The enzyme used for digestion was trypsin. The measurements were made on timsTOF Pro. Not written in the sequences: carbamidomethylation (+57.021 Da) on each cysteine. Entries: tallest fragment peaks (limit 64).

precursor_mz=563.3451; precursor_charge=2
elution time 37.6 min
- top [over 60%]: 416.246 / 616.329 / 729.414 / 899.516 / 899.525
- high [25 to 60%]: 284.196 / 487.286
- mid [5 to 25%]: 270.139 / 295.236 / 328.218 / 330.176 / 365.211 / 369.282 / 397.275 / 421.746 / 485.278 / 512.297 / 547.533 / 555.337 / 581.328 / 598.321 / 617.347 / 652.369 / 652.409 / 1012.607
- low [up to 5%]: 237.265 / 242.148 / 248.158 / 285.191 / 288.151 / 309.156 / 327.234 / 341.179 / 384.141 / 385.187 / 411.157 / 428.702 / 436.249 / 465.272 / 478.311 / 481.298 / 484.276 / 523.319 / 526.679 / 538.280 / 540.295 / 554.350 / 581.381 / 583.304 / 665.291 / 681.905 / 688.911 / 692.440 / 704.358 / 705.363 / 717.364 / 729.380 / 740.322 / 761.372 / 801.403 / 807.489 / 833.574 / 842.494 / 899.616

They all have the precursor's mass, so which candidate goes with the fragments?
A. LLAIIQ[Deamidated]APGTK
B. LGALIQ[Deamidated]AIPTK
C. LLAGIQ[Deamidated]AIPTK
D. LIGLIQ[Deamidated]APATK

D

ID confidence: confident
Peaks accounted for:
* 248.158 = y2
* 416.246 = y4
* 487.286 = y5
* 616.329 = y6
* 729.414 = y7
* 365.211 = y7(2+)
* 842.494 = y8
* 421.746 = y8(2+)
* 899.516 = y9
* 1012.607 = y10
* 284.196 = b3
* 397.275 = b4
* 807.489 = b8
* 598.321 = y6-H2O
* 692.440 = b7-H2O
* 369.282 = a4
* 554.350 = p-H2O(2+)
* 341.179 = int(APAT)